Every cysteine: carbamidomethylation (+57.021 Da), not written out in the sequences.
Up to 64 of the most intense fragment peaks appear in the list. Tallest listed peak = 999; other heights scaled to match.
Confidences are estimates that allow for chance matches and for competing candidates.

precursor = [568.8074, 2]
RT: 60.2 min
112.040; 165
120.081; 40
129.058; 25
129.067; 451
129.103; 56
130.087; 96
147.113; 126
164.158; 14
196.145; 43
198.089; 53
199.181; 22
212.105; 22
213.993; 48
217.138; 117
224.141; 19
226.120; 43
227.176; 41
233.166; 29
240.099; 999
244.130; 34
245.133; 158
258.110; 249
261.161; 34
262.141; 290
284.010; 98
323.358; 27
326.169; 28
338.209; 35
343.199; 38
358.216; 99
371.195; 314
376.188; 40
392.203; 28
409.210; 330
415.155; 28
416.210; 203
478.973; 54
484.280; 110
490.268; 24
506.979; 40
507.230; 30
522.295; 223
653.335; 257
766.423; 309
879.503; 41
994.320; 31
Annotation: 147.113 [y1 +K], 262.141 [y2 +D], 409.210 [y3 +F], 522.295 [y4 +L], 653.335 [y5 +M], 766.423 [y6 +L], 879.503 [y7 +L], 258.110 [b2 +(ac)-SQ], 371.195 [b3 +L], 484.280 [b4 +L], 129.103 [y1-H2O], 130.087 [y1-NH3], 244.130 [y2-H2O], 240.099 [b2-H2O], 343.199 [a3], 199.181 [int. LL-CO], 217.138 [int. LM-CO], 227.176 [int. LL], 233.166 [int. LF-CO], 245.133 [int. LM], 261.161 [int. LF], 358.216 [int. LLM], 376.188 [int. LFD], 392.203 [int. MLF], 507.230 [int. MLFD], 120.081 [imm F]
Candidate peptides:
1) (ac)-SQLLMLFDK, probability 0.99
Chemical formula: C52H85N11O15S | Precursor mass error: +4.8 ppm | Protein: GATOR1 complex protein NPRL3 (NPRL3, Q12980) | Location: 538-546 | Organism: Homo sapiens | Neutral mass: 1135.600 Da

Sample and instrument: The analysed material came from Homo sapiens. The peptides come from proteins digested with trypsin. Note that fragmentation was by HCD.